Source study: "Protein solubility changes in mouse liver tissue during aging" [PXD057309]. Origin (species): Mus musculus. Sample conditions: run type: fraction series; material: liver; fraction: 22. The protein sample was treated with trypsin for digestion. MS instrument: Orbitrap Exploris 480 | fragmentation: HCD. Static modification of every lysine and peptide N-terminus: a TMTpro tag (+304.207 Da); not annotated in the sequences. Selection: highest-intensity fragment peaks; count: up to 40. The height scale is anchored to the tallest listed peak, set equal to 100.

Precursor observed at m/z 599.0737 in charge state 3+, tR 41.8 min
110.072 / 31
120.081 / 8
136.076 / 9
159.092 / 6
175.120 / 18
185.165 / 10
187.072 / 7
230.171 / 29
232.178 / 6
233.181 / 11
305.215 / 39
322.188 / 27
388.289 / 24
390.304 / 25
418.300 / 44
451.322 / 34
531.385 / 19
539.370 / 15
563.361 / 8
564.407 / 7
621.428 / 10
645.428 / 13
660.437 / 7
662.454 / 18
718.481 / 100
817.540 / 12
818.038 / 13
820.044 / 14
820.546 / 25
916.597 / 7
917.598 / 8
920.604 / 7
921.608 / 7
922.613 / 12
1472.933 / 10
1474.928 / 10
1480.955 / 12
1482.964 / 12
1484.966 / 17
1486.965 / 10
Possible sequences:
- ILNKPGLK: 0.75
- LLNKPGLK: 0.25
These differ only by I and L, which have the same mass.
Neutral mass: 1794.199 Da
Identified fragments (best match):
* 305.22 = whole tag
* 390.30 = a(1)
* 418.30 = b(1)
* 451.32 = y(1)
* 531.39 = b(2)
* 539.37 = b(4)^2
* 564.41 = y(2)
* 621.43 = y(3)
* 645.43 = b(3)
* 660.44 = internal LNK
* 718.48 = y(4)